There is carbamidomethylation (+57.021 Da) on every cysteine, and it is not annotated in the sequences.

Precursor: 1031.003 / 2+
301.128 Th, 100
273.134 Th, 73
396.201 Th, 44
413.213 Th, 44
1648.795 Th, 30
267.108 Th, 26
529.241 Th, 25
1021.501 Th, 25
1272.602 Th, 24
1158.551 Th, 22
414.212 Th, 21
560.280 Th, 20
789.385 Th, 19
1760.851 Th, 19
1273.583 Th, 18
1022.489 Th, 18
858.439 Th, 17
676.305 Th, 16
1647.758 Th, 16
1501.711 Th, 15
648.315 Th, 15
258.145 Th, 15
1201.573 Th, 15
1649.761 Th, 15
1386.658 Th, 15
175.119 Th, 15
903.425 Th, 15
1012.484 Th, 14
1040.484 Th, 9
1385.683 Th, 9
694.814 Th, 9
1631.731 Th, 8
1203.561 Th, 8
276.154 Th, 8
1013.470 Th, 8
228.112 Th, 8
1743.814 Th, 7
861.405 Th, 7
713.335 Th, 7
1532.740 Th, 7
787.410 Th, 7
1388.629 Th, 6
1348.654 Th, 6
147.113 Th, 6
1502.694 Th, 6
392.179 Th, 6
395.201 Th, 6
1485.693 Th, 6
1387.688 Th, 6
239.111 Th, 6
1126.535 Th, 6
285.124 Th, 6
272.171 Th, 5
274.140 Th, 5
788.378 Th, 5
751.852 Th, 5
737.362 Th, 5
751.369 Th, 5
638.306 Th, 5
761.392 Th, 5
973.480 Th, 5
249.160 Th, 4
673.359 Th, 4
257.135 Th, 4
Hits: {"HYLDFINHYANLFHEK": "99%"}
Calculated mass: 2059.9904 Da
Cleavages seen: 14 of 15
Protein match: Cytoplasmic dynein 1 heavy chain 1 (DYNC1H1, Q14204)
Protein positions: 3175-3190
Organism: Homo sapiens
Precursor neutral mass: 2059.991 Da
Order taken from the database: H1-Y2
Ion assignments:
301.128 Th, 100 "b(2)"
273.134 Th, 73 "a(2)"
396.201 Th, 44 "b(3)-H2O"
413.213 Th, 44 "y(3)"
1648.795 Th, 30 "b(13)"
267.108 Th, 26 "HE internal"
529.241 Th, 25 "b(4)"
1021.501 Th, 25 "y(8)"
1272.602 Th, 24 "y(10)"
1158.551 Th, 22 "y(9)"
414.212 Th, 21 "b(3)"
560.280 Th, 20 "y(4)"
789.385 Th, 19 "b(6)"
1760.851 Th, 19 "y(14)"
1273.583 Th, 18 "unassigned"
1022.489 Th, 18 "parent-NH3^2+"
858.439 Th, 17 "y(7)"
676.305 Th, 16 "b(5)"
1647.758 Th, 16 "y(13)"
1501.711 Th, 15 "b(12)"
648.315 Th, 15 "unassigned"
258.145 Th, 15 "y(2)-H2O"
1201.573 Th, 15 "unassigned"
1649.761 Th, 15 "unassigned"
1386.658 Th, 15 "unassigned"
175.119 Th, 15 "unassigned"
903.425 Th, 15 "b(7)"
1012.484 Th, 14 "unassigned"
1040.484 Th, 9 "b(8)"
1385.683 Th, 9 "y(11)"
694.814 Th, 9 "b(11)^2+"
1631.731 Th, 8 "b(13)-NH3"
1203.561 Th, 8 "b(9)"
276.154 Th, 8 "y(2)"
1013.470 Th, 8 "unassigned"
228.112 Th, 8 "unassigned"
1743.814 Th, 7 "y(14)-NH3"
861.405 Th, 7 "unassigned"
713.335 Th, 7 "unassigned"
1532.740 Th, 7 "y(12)"
787.410 Th, 7 "y(6)"
1388.629 Th, 6 "b(11)"
1348.654 Th, 6 "unassigned"
147.113 Th, 6 "y(1)"
1502.694 Th, 6 "unassigned"
392.179 Th, 6 "YLD internal"
395.201 Th, 6 "y(3)-H2O"
1485.693 Th, 6 "unassigned"
1387.688 Th, 6 "unassigned"
239.111 Th, 6 "HE-CO internal"
1126.535 Th, 6 "unassigned"
285.124 Th, 6 "unassigned"
272.171 Th, 5 "unassigned"
274.140 Th, 5 "unassigned"
788.378 Th, 5 "unassigned"
751.852 Th, 5 "unassigned"
737.362 Th, 5 "unassigned"
751.369 Th, 5 "b(12)^2+"
638.306 Th, 5 "unassigned"
761.392 Th, 5 "a(6)"
973.480 Th, 5 "unassigned"
249.160 Th, 4 "unassigned"
673.359 Th, 4 "y(5)"
257.135 Th, 4 "unassigned"

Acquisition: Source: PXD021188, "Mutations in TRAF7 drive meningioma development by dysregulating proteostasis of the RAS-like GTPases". The material is from Homo sapiens. Conditions of this sample: material: primary meningeal cells; extract: tryptic digest, total proteome. The sample was digested using trypsin. Acquired on Q Exactive HF.